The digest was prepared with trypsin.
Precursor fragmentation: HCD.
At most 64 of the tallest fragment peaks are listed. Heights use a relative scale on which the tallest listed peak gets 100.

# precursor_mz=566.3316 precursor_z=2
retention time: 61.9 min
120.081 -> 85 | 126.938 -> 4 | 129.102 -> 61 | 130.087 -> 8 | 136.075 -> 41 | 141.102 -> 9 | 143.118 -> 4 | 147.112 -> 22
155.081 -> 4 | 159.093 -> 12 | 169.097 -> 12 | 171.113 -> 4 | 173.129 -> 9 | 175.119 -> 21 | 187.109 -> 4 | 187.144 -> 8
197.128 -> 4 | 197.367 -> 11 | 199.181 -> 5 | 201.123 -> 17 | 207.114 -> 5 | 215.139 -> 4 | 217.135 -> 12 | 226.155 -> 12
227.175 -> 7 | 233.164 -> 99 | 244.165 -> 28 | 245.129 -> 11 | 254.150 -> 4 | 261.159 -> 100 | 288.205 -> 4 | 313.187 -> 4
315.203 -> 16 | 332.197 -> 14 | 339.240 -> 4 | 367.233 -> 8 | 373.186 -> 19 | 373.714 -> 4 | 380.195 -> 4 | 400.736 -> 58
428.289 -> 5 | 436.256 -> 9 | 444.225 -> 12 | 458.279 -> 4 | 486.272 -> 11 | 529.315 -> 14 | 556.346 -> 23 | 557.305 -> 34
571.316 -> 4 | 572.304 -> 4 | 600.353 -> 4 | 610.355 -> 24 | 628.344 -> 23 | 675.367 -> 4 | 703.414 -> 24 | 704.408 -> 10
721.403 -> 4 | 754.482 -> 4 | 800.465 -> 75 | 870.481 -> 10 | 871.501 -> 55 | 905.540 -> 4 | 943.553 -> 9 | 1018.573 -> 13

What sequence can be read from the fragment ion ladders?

Precursor neutral mass is 1130.649 Da (m/z 566.3316, charge state 2+).

y ladder from the C-terminus, baseline water + proton = 19.018:
y1 147.112: +128.094 = K
y2 244.165: +97.053 = P
y3 315.203: +71.038 = A
y4 428.289: +113.086 = L/I
y(n) 556.346: +128.057 = a gap that could be Q, or A + G
y(n) 703.414: +147.068 = F
y(n) 800.465: +97.051 = P
y(n) 871.501: +71.036 = A
y(n) 1018.573: +147.072 = F
Intact peptide (MH+) less the final y ion: 113.08 = L/I

From a start of one proton (1.007), the b ions read from the N-terminal end:
b2 261.159: +260.152 = a gap that could be F + L/I
b3 332.197: +71.038 = A

So far the sequence reads LFAPF{128.057}LAPK, with masses in place of the unread parts. Any L could be I.

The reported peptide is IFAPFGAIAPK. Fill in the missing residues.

128.057 = GA (calculated 128.059)
Total: 1130.649 Da calculated, 1130.649 Da from the precursor.

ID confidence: secure
Matched peaks:
261.16	b2
233.16	a2
120.08	imm(F)
800.47	y8
129.10	y1-H2O
400.74	y8^2
871.50	y9
557.31	int. PFGAIA
244.17	y2
703.41	y7
556.35	y6
147.11	y1
373.19	int. APFG
315.20	y3
332.20	b3
1018.57	y10
217.14	int. PF-CO
226.16	y2-H2O
169.10	int. AP
245.13	int. PF
486.27	int. PFGAI
870.48	b9-H2O
141.10	int. AP-CO
436.26	y9^2
130.09	y1-NH3
428.29	y4
313.19	int. GAIA